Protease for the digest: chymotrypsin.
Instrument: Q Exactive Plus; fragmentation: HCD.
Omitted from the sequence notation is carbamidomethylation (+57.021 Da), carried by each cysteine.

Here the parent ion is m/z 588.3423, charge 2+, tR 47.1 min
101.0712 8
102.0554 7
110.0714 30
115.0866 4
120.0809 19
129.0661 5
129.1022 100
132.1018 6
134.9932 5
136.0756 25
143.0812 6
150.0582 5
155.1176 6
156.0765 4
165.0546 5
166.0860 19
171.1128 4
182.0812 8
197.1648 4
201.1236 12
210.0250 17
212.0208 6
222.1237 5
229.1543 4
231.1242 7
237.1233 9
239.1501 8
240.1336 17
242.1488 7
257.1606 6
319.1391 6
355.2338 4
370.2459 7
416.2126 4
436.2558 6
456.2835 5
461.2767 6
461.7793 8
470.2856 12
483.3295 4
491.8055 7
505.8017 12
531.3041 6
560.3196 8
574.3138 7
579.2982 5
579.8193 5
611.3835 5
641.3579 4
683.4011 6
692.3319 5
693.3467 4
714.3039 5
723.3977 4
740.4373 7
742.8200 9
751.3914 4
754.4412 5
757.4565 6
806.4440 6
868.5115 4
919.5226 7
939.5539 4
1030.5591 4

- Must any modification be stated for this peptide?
  No modifications to list.

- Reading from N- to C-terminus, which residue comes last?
  F, phenylalanine.

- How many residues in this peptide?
  10 residues in total.

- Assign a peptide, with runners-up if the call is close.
  KQLLQEKAAF
Confidence in the match: high

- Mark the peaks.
  101.0712 imm Q, 102.0554 imm E, 120.0809 imm F, 166.0860 y1+, 237.1233 y2+, 239.1501 b2-H2O+, 240.1336 b2-NH3+, 257.1606 b2+, 355.2338 internal QLL, 370.2459 b3+, 436.2558 y4+, 461.2767 b8-H2O++, 461.7793 b8-NH3++, 470.2856 b8++, 483.3295 b4+, 505.8017 b9++, 579.8193 precursor-NH3++, 611.3835 b5+, 693.3467 y6+, 723.3977 b6-NH3+, 740.4373 b6+, 806.4440 y7+, 868.5115 b7+, 919.5226 y8+, 939.5539 b8+, 1030.5591 y9-NH3+

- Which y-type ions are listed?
  y1, y2, y4, y6, y7 and y8.

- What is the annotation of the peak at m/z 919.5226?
  The peak at m/z 919.5226 belongs to y8+, i.e. the last 8 residues (LLQEKAAF), charge 1+.

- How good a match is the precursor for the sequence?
  Theoretical m/z = 588.3428, thus error = -0.8 ppm.

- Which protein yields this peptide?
  Ephexin-1 (NGEF, Q8N5V2), residues 378 to 387.